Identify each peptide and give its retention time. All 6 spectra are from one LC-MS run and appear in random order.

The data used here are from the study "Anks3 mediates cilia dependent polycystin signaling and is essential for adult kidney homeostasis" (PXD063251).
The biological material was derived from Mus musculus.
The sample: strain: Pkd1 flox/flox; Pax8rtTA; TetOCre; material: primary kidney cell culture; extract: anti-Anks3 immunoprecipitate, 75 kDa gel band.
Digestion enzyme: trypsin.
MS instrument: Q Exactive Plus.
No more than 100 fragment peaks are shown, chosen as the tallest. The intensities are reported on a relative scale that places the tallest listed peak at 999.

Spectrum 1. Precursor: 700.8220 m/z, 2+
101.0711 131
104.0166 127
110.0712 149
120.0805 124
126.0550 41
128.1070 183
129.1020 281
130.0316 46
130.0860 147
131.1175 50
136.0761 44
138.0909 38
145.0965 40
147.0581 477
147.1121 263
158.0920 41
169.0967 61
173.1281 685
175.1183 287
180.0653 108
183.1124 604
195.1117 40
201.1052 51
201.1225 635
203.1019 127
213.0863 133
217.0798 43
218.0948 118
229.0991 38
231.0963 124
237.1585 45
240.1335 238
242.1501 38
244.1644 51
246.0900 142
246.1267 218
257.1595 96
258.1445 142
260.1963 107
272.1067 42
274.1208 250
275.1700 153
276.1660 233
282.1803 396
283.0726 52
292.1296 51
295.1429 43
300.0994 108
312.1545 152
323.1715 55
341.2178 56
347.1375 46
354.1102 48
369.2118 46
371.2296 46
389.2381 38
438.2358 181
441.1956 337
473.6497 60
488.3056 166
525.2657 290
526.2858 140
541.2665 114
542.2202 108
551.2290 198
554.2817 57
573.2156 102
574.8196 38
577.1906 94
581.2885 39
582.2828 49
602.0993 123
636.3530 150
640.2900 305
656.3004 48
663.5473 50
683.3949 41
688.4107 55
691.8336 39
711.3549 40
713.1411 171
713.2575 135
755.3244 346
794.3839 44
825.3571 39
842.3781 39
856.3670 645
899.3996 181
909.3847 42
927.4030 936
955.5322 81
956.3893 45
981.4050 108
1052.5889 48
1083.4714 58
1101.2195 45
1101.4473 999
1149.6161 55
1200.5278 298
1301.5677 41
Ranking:
- VTVC[+71.0371]ATDDSYQK - 0.90
What each peak is:
mz,ion
101.0711,imm Q
129.1020,y1-18
130.0860,y1-17
136.0761,imm Y
147.1121,y1
173.1281,a2
183.1124,b2-18
201.1225,b2
217.0798,internal-TD
218.0948,internal-C[+71.0371]A-28
246.0900,internal-C[+71.0371]A
246.1267,internal-VC[+71.0371]-28
257.1595,y2-18
258.1445,y2-17
274.1208,internal-VC[+71.0371]
275.1700,y2
282.1803,b3-18
292.1296,internal-YQ
347.1375,internal-C[+71.0371]AT
438.2358,y3
525.2657,y4
542.2202,y9-18(2+)
551.2290,y9(2+)
640.2900,y5
755.3244,y6
856.3670,y7
909.3847,y8-18
927.4030,y8
1101.4473,y9
1200.5278,y10
1301.5677,y11
Recorded at 43.5 min

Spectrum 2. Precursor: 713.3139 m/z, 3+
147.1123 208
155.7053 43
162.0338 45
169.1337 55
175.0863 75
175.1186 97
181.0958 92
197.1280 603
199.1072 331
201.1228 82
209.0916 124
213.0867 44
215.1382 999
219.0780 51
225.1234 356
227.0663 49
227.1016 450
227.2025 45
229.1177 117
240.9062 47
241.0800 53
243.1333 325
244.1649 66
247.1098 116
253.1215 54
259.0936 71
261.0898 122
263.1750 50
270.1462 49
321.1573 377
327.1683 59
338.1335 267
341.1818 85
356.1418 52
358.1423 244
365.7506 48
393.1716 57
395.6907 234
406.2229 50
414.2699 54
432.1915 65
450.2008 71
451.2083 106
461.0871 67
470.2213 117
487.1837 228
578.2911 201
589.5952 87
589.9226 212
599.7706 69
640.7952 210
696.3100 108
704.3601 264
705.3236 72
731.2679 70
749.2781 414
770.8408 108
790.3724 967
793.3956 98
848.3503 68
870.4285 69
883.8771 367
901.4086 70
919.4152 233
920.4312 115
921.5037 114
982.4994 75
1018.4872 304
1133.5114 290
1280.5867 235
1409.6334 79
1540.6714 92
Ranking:
- ELEPEMEFDVEPDKEC[+71.0371]K - 0.90
What each peak is:
mz,ion
147.1123,y1
199.1072,internal-EP-28
201.1228,internal-VE-28
209.0916,internal-EP-18
213.0867,internal-PD
215.1382,a2
225.1234,b2-18
227.1016,internal-EP
229.1177,internal-VE
243.1333,b2
261.0898,internal-EM
321.1573,y2
338.1335,internal-EPE-18
341.1818,internal-PDK
356.1418,internal-EPE
358.1423,internal-PEM
395.6907,y6(2+)
432.1915,y3-18
450.2008,y3
451.2083,y7-18(2+)
470.2213,internal-EPDK
487.1837,internal-EPEM
578.2911,y4
640.7952,y10(2+)
696.3100,y11-18(2+)
705.3236,y11(2+)
749.2781,internal-PEMEFD
770.8408,y12(2+)
790.3724,y6
883.8771,y14(2+)
901.4086,y7-18
919.4152,y7
1018.4872,y8
1133.5114,y9
1280.5867,y10
1409.6334,y11
1540.6714,y12
Recorded at 97.5 min

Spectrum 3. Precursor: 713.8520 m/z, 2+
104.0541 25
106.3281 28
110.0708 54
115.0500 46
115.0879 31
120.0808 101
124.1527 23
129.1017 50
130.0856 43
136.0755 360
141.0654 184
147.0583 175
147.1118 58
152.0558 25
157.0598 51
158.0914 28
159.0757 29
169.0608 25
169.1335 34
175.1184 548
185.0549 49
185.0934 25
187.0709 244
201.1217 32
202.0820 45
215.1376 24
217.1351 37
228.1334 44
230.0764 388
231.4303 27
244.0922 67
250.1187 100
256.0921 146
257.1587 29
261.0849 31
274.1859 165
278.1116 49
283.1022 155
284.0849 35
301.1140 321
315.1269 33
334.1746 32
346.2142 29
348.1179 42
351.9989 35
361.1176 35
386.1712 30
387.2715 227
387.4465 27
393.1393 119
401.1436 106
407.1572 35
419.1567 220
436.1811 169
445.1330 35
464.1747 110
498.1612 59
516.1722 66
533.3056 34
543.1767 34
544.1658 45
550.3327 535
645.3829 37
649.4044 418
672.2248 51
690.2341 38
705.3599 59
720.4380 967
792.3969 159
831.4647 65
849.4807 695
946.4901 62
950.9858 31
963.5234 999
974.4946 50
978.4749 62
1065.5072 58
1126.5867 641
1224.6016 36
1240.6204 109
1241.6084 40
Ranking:
- AN[+0.9840]NYNEAVYLVR - 0.95
What each peak is:
mz,ion
136.0755,imm Y
158.0914,y1-17
159.0757,a2
169.0608,b2-18
175.1184,y1
187.0709,b2
202.0820,internal-N[+0.9840]N-28
230.0764,internal-N[+0.9840]N
244.0922,internal-NE
250.1187,internal-NY-28
257.1587,y2-17
274.1859,y2
278.1116,internal-NY
283.1022,b3-18
284.0849,b3-17
301.1140,b3
315.1269,internal-NEA
334.1746,internal-AVY
387.2715,y3
393.1393,internal-N[+0.9840]NY
407.1572,internal-YNE
436.1811,a4
464.1747,b4
533.3056,y4-17
550.3327,y4
649.4044,y5
690.2341,b6-17
720.4380,y6
831.4647,y7-18
849.4807,y7
946.4901,y8-17
963.5234,y8
1126.5867,y9
1240.6204,y10
Recorded at 89.8 min

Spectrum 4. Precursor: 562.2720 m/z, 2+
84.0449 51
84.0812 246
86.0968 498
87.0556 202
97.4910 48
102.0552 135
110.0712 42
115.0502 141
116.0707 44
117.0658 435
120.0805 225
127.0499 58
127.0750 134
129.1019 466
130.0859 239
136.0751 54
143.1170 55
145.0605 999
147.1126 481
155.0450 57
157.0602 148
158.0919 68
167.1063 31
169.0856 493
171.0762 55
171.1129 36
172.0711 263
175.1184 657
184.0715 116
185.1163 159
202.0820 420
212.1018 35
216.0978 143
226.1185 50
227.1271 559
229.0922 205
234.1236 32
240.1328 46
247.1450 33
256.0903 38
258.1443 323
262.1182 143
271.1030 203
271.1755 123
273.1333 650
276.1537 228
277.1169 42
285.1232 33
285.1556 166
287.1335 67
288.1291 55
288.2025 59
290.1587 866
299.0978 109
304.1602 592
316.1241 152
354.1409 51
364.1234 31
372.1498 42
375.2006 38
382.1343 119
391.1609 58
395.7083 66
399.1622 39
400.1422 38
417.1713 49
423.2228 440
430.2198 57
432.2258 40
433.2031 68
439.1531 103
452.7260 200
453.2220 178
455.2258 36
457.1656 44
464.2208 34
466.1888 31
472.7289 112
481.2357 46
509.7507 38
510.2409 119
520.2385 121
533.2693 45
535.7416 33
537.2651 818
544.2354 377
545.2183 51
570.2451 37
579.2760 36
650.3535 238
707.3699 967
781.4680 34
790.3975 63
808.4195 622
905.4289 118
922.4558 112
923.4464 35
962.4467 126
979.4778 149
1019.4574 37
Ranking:
- SGGNTGINFEK - 0.99
What each peak is:
mz,ion
84.0449,imm E-18
84.0812,imm K-17
86.0968,imm L/I
87.0556,imm N
102.0552,imm E
115.0502,internal-GG
117.0658,a2
120.0805,imm F
127.0499,b2-18
129.1019,y1-18
130.0859,y1-17
143.1170,internal-GI-28
145.0605,b2
147.1126,y1
171.1129,internal-GI
172.0711,internal-GN
184.0715,b3-18
202.0820,b3
216.0978,internal-NT
229.0922,internal-GGN
234.1236,internal-NF-28
258.1443,y2-18
262.1182,internal-NF
276.1537,y2
277.1169,internal-FE
285.1556,internal-GIN
288.1291,a4
299.0978,b4-17
316.1241,b4
375.2006,internal-INF
391.1609,internal-NFE
395.7083,y7-18(2+)
399.1622,b5-18
400.1422,b5-17
417.1713,b5
423.2228,y3
432.2258,internal-GINF
452.7260,y8-18(2+)
453.2220,y8-17(2+)
457.1656,b6-17
481.2357,y9-18(2+)
509.7507,y10-18(2+)
510.2409,y10-17(2+)
520.2385,y4-17
537.2651,y4
570.2451,b7-17
650.3535,y5
707.3699,y6
808.4195,y7
905.4289,y8-17
922.4558,y8
962.4467,y9-17
979.4778,y9
Recorded at 49.3 min

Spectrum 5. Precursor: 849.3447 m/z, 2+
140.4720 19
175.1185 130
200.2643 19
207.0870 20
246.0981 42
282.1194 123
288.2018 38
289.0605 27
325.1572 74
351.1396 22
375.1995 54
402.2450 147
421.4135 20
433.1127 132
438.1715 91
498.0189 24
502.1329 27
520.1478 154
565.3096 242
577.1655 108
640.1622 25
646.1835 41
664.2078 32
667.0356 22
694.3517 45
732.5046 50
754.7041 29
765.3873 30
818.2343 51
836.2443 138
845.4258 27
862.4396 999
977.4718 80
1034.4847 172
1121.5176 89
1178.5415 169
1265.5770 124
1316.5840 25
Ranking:
- GSHC[+47.9847]SGSGDPAEYNLR - 0.90
What each peak is:
mz,ion
175.1185,y1
282.1194,b3
288.2018,y2
289.0605,internal-HC[+47.9847]
402.2450,y3
433.1127,b4
502.1329,b5-18
520.1478,b5
565.3096,y4
577.1655,b6
646.1835,b7-18
694.3517,y5
765.3873,y6
818.2343,b9-18
836.2443,b9
862.4396,y7
977.4718,y8
1034.4847,y9
1121.5176,y10
1178.5415,y11
1265.5770,y12
Recorded at 48.7 min

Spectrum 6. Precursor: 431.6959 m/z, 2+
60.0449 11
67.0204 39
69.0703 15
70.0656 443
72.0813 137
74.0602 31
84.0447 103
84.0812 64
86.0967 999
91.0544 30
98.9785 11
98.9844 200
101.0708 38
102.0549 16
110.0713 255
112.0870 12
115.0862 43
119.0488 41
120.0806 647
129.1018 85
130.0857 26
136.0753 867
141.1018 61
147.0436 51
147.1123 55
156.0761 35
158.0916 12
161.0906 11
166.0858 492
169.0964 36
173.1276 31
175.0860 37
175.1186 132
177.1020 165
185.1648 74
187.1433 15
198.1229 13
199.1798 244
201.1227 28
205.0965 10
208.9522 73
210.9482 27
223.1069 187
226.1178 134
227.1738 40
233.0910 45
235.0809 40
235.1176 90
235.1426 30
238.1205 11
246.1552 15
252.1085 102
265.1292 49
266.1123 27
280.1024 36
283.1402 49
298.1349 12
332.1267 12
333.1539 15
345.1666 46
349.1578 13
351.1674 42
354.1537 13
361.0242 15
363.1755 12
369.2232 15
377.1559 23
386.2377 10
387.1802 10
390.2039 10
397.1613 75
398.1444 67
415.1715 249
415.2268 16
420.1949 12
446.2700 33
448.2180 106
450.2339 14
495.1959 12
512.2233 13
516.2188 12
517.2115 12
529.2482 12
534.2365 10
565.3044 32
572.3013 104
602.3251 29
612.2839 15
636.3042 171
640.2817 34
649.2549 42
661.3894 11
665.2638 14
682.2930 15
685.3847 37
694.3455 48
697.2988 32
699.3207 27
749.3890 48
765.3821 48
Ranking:
- YNHPQGF - 0.90
What each peak is:
mz,ion
70.0656,imm P
84.0447,imm Q-17
101.0708,imm Q
110.0713,imm H
120.0806,imm F
136.0753,imm Y
166.0858,y1
198.1229,internal-PQ-28
205.0965,y2-18
223.1069,y2
226.1178,internal-PQ
235.1176,internal-HP
252.1085,internal-NH
283.1402,internal-PQG
333.1539,y3-18
349.1578,b6(2+)
351.1674,y3
363.1755,internal-HPQ
387.1802,a3
397.1613,b3-18
398.1444,b3-17
415.1715,b3
420.1949,internal-HPQG
448.2180,y4
495.1959,b4-17
512.2233,b4
612.2839,a5
640.2817,b5
682.2930,y6-17
697.2988,b6
699.3207,y6
Recorded at 43.5 min